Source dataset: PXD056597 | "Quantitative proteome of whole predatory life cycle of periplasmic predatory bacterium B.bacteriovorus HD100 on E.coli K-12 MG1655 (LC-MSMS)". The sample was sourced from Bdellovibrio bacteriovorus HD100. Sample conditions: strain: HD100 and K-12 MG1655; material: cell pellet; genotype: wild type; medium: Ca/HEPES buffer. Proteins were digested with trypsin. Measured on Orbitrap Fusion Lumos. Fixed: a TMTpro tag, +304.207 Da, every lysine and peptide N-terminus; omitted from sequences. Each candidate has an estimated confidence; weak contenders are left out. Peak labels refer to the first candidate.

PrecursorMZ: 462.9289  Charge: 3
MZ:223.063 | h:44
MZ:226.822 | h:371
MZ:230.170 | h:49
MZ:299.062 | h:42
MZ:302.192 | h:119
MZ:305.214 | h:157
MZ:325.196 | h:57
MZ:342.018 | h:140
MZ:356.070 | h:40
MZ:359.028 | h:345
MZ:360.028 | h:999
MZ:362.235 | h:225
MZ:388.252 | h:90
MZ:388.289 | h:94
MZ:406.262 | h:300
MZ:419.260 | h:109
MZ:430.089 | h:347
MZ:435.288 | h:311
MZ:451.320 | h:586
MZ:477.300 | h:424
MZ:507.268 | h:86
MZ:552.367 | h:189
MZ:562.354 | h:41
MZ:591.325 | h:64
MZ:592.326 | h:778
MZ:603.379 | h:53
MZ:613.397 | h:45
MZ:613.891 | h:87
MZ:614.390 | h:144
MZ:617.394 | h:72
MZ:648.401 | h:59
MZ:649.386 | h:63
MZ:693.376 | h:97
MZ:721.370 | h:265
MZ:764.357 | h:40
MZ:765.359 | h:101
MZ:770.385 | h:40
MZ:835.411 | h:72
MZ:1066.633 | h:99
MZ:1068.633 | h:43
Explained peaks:
tag ion 305.21
y3-NH3^2+ 325.20
b1 406.26
y1 451.32
b2 477.30
y2 552.37
b3 592.33
y3-H2O 648.40
y3-NH3 649.39
a4 693.38
b4 721.37
b5 835.41
Sequence: TADENTK
Certainty: 99%
Monoisotopic mass: 1385.7648 Da
Precursor error: +0.1 ppm
Bond coverage: 6 of 6
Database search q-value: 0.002
From protein: Putative phosphoenolpyruvate carboxylase (Bd1052, Q6MP17)
Residues: 41-47
Species: Bdellovibrio bacteriovorus
Precursor neutral mass: 1385.765 Da